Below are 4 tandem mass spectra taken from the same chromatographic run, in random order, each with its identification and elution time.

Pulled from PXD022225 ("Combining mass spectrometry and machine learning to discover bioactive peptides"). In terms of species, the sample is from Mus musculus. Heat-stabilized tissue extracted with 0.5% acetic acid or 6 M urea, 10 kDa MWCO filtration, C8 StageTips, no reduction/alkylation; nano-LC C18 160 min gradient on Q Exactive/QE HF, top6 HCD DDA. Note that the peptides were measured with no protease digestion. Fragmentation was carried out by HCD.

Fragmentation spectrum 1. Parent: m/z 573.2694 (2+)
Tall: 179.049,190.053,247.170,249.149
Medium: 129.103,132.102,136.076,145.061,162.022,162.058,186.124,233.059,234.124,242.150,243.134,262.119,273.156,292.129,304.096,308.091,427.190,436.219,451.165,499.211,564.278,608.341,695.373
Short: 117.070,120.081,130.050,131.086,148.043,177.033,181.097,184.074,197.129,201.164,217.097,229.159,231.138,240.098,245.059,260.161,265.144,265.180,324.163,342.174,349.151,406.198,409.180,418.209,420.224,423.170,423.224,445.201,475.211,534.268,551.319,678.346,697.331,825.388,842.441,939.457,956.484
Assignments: 120.08 [imm(F)], 132.10 [y1], 136.08 [imm(Y)], 162.06 [a1], 190.05 [b1], 240.10 [b2-CH4SO], 242.15 [y2-H2O], 243.13 [y2-NH3], 260.16 [y2], 273.16 [internal-SGK], 292.13 [internal-FSG], 304.10 [b2], 349.15 [internal-NFS], 406.20 [y3-NH3], 420.22 [internal-KYQ], 423.17 [a3], 423.22 [y3], 436.22 [internal-SGKY], 451.17 [b3], 499.21 [b8-NH3 2+], 551.32 [y4], 608.34 [y5], 678.35 [y6-NH3], 695.37 [y6], 842.44 [y7], 939.46 [y8-NH3], 956.48 [y8]
Top hit: [+42.0106]-M[+15.9949]NFSGKYQL - 0.99
RT: 57.6 min

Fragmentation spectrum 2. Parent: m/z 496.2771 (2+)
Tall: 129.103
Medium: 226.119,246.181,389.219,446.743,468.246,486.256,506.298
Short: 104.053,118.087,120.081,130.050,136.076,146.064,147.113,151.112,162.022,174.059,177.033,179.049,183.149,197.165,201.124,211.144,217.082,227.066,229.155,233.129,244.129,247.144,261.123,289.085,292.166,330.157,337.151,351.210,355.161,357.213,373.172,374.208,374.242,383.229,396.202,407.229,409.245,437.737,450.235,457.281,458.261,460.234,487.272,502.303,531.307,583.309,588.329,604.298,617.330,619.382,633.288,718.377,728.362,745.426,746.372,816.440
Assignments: 118.09 [y1], 130.05 [b1], 136.08 [imm(Y)], 217.08 [a2], 227.07 [b2-H2O], 229.16 [y2-NH3], 246.18 [y2], 355.16 [b3-H2O], 357.21 [internal-DKL], 373.17 [b3], 374.21 [internal-LPY], 374.24 [y6 2+], 389.22 [internal-PYK], 409.25 [y3], 437.74 [b7 2+], 458.26 [a4], 468.25 [b4-H2O], 486.26 [b4], 487.27 [precursor-H2O 2+], 502.30 [internal-KLPY], 506.30 [y4], 583.31 [b5], 619.38 [y5], 718.38 [a6], 728.36 [b6-H2O], 746.37 [b6]
Top hit: [+42.0106]-SDKLPYKV - 0.99
RT: 38.8 min

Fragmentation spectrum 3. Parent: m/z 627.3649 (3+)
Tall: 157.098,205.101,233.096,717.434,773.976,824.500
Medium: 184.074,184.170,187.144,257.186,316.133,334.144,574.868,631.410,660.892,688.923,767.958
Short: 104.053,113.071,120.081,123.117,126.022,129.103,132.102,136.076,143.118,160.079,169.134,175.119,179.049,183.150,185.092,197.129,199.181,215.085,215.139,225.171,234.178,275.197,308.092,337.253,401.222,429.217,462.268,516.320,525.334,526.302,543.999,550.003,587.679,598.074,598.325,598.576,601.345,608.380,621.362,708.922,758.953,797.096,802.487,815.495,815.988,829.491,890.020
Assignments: 104.05 [imm(M)], 132.10 [y1], 136.08 [imm(Y)], 187.14 [internal-TL-CO], 197.13 [internal-TL-H2O], 205.10 [a2], 215.09 [b2-H2O], 215.14 [internal-TL], 233.10 [b2], 316.13 [b3-H2O], 334.14 [b3], 429.22 [b4-H2O], 516.32 [y13 3+], 525.33 [y8 2+], 550.00 [y14 3+], 574.87 [y9 2+], 621.36 [precursor-H2O 3+], 631.41 [y10 2+], 688.92 [y11 2+], 708.92 [y12-NH3 2+], 717.43 [y12 2+], 773.98 [y13 2+], 815.50 [y14-H2O 2+], 815.99 [y14-NH3 2+], 824.50 [y14 2+], 890.02 [y15 2+]
Top hit: TMTLGDIVYKRVSKRI - 0.99
RT: 97.3 min

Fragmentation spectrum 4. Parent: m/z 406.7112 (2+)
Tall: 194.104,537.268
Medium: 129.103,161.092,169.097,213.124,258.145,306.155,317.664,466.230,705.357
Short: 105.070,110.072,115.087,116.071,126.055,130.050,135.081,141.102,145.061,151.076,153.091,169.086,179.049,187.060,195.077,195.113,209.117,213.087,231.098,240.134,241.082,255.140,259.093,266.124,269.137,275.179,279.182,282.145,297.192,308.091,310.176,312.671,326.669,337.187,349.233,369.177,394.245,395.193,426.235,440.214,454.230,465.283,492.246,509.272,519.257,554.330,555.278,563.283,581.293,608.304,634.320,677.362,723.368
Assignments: 141.10 [internal-PA-CO], 161.09 [y2], 169.10 [internal-PA], 231.10 [a2], 240.13 [y3-H2O], 241.08 [b2-H2O], 258.15 [y3], 259.09 [b2], 269.14 [b5-H2O 2+], 297.19 [internal-KPA], 317.66 [b6-H2O 2+], 326.67 [b6 2+], 337.19 [internal-PAPA], 369.18 [b3-H2O], 394.25 [internal-KPAP], 426.24 [y5], 466.23 [b4-H2O], 537.27 [b5-H2O], 554.33 [y6], 555.28 [b5], 634.32 [b6-H2O], 705.36 [b7-H2O], 723.37 [b7]
Top hit: EEKPAPAA - 0.85
RT: 6.3 min